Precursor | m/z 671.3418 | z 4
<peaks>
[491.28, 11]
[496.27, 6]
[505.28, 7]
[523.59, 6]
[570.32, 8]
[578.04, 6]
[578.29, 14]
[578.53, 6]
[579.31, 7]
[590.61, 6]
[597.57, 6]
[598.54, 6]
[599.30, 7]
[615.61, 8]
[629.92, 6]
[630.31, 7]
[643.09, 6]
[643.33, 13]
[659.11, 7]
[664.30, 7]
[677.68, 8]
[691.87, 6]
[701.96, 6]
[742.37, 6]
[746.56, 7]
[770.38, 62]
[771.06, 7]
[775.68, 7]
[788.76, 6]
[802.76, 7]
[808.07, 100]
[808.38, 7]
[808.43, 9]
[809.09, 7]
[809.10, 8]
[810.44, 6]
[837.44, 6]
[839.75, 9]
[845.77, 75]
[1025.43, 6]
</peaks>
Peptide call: QRAKVAMSHFEPSEYIRYDLLE
Reliability: fairly high, 90%
Runners-up: none
Mods: none | Calculated mass: 2681.3272 Da | Explained intensity: 54% | Protein: Aconitate hydratase, mitochondrial (Aco2, Q99KI0) | Species: Mus musculus
Labelled peaks:
  496.27 b(9)-H2O++
  505.28 b(9)++
  643.33 b(11)++
  677.68 b(17)+++
  770.38 b(19)+++
  808.07 b(20)+++
  845.77 b(21)+++

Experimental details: The biological material was derived from Mus musculus. No protease digestion was performed before the peptides were measured. For these measurements the instrument was timsTOF HT.